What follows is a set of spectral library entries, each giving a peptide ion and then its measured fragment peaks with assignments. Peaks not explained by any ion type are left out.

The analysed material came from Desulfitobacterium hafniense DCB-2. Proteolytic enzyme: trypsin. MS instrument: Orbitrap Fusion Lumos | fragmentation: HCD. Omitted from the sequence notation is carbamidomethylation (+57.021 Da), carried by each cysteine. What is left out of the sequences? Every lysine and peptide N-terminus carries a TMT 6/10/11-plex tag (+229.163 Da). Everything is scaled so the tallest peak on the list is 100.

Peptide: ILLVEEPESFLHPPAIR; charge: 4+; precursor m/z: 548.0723
102.055   18.2 (immonium E)
110.072   20.2 (immonium H)
120.081   6.6 (immonium F)
169.098   4.2 (internal-PA)
175.119   14.8 (y1)
199.108   15.6 (internal-EP-CO)
201.124   3.5 (internal-VE-CO)
207.114   3.5 (internal-SF-CO)
227.103   18.4 (internal-EP)
229.119   3.6 (internal-VE)
230.171   25.6 (cleaved tag)
231.098   4.6 (internal-EE-CO)
235.109   3.5 (internal-SF)
235.119   4.2 (internal-HP)
241.083   5.7 (internal-EE-H2O)
251.151   3.4 (internal-LH)
259.094   4.7 (internal-EE)
277.177   9.3 (y5^2)
296.125   6.8 (internal-PES-H2O)
314.136   13.9 (internal-PES)
315.260   10.1 (a1)
343.256   29.1 (b1)
345.707   5.2 (y6^2)
364.152   3.2 (internal-ESF)
379.236   3.5 (internal-PPAI)
428.345   4.3 (a2)
439.267   3.7 (y4-NH3)
456.294   19.6 (y4)
456.340   70.1 (b2)
461.206   5.2 (internal-PESF)
519.299   9.4 (y9^2)
536.320   7.5 (y5-NH3)
541.428   6.9 (a3)
553.347   100.0 (y5)
569.424   97.5 (b3)
574.287   3.9 (internal-PESFL)
583.819   3.2 (y10^2)
632.348   7.1 (y11^2)
668.493   27.5 (b4)
690.405   28.8 (y6)
711.349   7.3 (internal-PESFLH)
769.541   3.8 (a5)
797.535   26.1 (b5)
803.490   8.8 (y7)
950.561   5.7 (y8)
1037.589   7.9 (y9)
1166.631   3.3 (y10)
Confidence: near certain

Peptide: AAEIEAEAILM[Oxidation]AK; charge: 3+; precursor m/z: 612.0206
102.055   18.8 (immonium E)
157.134   3.5 (internal-AI-CO)
173.093   4.6 (internal-AE-CO)
183.077   4.4 (internal-AE-H2O)
185.129   2.0 (internal-AI)
199.181   3.1 (internal-IL-CO)
201.088   28.6 (internal-AE)
227.177   2.0 (internal-IL)
230.171   20.5 (cleaved tag)
243.135   2.9 (internal-EI)
261.128   3.2 (internal-LM[Oxidation])
265.680   9.8 (y3-CH4SO^2)
272.126   3.6 (internal-AEA)
273.214   2.7 (a1)
297.680   5.0 (y3^2)
301.209   5.9 (b1)
312.121   3.9 (internal-EAE-H2O)
322.223   7.1 (y4-CH4SO^2)
330.131   2.8 (internal-EAE)
354.222   3.5 (y4^2)
372.247   7.8 (b2)
376.278   47.8 (y1)
447.316   77.4 (y2)
473.295   5.9 (a3)
501.290   54.4 (b3)
530.353   63.3 (y3-CH4SO)
586.380   5.4 (a4)
594.352   39.5 (y3)
614.375   55.2 (b4)
643.438   52.5 (y4-CH4SO)
707.437   24.5 (y4)
715.423   7.3 (a5)
725.407   2.7 (b5-H2O)
743.418   100.0 (b5)
756.523   9.7 (y5-CH4SO)
786.461   3.5 (a6)
796.445   2.8 (b6-H2O)
814.455   60.1 (b6)
820.521   3.6 (y5)
827.560   4.1 (y6-CH4SO)
915.504   7.7 (a7)
943.498   56.6 (b7)
986.541   3.2 (a8)
996.526   2.3 (b8-H2O)
1014.536   56.6 (b8)
1127.621   5.7 (b9)
Confidence: near certain

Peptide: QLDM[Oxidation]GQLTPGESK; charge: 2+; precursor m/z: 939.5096
230.171   49.2 (cleaved tag)
330.235   18.7 (a1)
358.230   39.0 (b1)
376.277   12.9 (y1)
443.320   8.0 (a2)
463.310   23.0 (y2)
471.315   15.1 (b2)
558.347   13.7 (a3)
574.341   1.9 (y3-H2O)
586.342   47.8 (b3)
592.353   5.1 (y3)
649.374   6.7 (y4)
669.380   6.3 (b4-CH4SO)
726.401   8.4 (b5-CH4SO)
728.416   5.0 (y5-H2O)
746.427   100.0 (y5)
790.400   2.0 (b5)
829.465   3.1 (y6-H2O)
847.475   21.1 (y6)
854.460   30.9 (b6-CH4SO)
890.464   2.6 (a6)
907.510   30.2 (parent-CH4SO^2)
918.458   6.2 (b6)
960.559   9.1 (y7)
967.544   18.5 (b7-CH4SO)
1003.546   1.8 (a7)
1031.542   3.3 (b7)
1068.592   18.2 (b8-CH4SO)
1071.593   2.3 (y8-NH3)
1088.616   2.7 (y8)
1132.591   2.4 (b8)
1145.640   8.4 (y9)
1228.676   9.1 (y10-CH4SO)
1343.703   4.1 (y11-CH4SO)
1351.709   3.0 (b11-CH4SO)
1456.782   3.4 (y12-CH4SO)
Confidence: near certain

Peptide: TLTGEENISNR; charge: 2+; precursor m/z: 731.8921
102.055   7.1 (immonium E)
112.087   7.8 (immonium R-NH3)
158.093   20.9 (y1-NH3)
175.120   60.7 (y1)
187.072   9.5 (internal-GE)
202.083   9.3 (internal-SN)
230.171   96.7 (cleaved tag)
244.094   12.6 (internal-EN)
272.136   25.3 (y2-NH3)
288.121   7.5 (internal-TGE)
289.163   10.0 (y2)
303.224   33.8 (a1)
331.219   63.0 (b1)
359.169   15.4 (y3-NH3)
376.196   15.5 (y3)
416.309   12.0 (a2)
417.162   6.6 (internal-TGEE)
430.159   7.2 (internal-GEEN)
444.304   30.3 (b2)
489.280   16.4 (y4)
545.352   34.2 (b3)
586.297   11.9 (y5-NH3)
602.374   19.3 (b4)
603.323   38.2 (y5)
722.887   23.1 (parent-H2O^2)
832.464   9.1 (a6)
860.460   62.6 (b6)
861.410   9.0 (y7)
918.430   43.1 (y8)
946.507   15.7 (a7)
974.503   100.0 (b7)
1019.479   67.6 (y9)
1059.592   8.2 (a8)
1087.590   17.3 (b8)
1132.563   65.9 (y10)
Confidence: near certain

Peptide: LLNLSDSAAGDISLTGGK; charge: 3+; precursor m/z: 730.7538
230.171   100.0 (cleaved tag)
244.094   7.6 (internal-AGD)
286.140   7.8 (internal-GDI)
343.256   18.3 (b1)
376.278   58.5 (y1)
433.299   26.7 (y2)
456.340   13.2 (b2)
490.321   37.1 (y3)
530.298   25.6 (y9-NH3^2)
565.816   20.1 (y10-NH3^2)
570.384   41.3 (b3)
591.369   43.4 (y4)
683.468   30.6 (b4)
686.443   42.1 (y5-H2O)
770.498   15.8 (b5)
791.486   17.2 (y6)
885.530   17.2 (b6)
954.548   13.4 (b7-H2O)
972.559   13.4 (b7)
1043.597   7.7 (b8)
1114.638   8.4 (b9)
1286.685   15.1 (b11)
1287.682   20.4 (b11+i)
Confidence: near certain